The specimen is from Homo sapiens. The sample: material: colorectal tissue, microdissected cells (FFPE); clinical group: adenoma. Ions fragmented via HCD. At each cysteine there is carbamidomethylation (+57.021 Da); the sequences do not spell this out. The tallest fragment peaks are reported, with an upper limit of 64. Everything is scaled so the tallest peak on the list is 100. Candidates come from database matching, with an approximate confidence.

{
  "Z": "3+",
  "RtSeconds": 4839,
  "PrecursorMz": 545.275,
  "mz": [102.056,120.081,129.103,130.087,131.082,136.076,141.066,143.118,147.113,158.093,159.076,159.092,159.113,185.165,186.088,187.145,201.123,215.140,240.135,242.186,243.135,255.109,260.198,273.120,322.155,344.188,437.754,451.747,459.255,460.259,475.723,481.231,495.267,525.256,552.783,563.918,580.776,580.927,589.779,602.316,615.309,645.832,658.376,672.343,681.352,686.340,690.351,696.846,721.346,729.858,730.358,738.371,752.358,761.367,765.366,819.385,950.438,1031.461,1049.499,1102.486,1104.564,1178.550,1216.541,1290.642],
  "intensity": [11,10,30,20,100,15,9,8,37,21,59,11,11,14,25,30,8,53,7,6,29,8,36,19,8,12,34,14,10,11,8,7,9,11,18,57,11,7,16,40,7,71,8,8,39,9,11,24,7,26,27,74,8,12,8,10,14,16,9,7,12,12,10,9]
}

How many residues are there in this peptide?
The peptide has 15 residues.

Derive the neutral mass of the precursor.
1632.803 Da, calculated as (m/z − 1.00728) × 3.

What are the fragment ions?
147.11: y1 | 260.20: y2 | 437.75: y7^2 | 495.27: y8^2 | 1104.56: y9 | 552.78: y9^2 | 602.32: y10^2 | 645.83: y11^2 | 681.35: y12^2 | 738.37: y13^2 | 159.08: b2 | 273.12: b3 | 129.10: y1-18 | 130.09: y1-17 | 242.19: y2-18 | 672.34: y12-18^2 | 729.86: y13-17^2 | 141.07: b2-18 | 255.11: b3-18 | 131.08: a2 | 158.09: internal AN-28 | 186.09: internal AN | 215.14: internal LE-28 | 243.14: internal LE | 102.06: E immonium | 730.36: y13-17^2+i

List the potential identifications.
* SANASVDDSRLEELK: secure

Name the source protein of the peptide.
Ubiquitin-like modifier-activating enzyme 1 (UBA1, P22314), residues 816 to 830.

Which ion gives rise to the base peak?
The signal at m/z 131.082 corresponds to a2, namely the first 2 residues (SA), charge 1+, minus CO.

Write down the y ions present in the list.
y1, y2, y7, y8, y9, y10, y11, y12 and y13.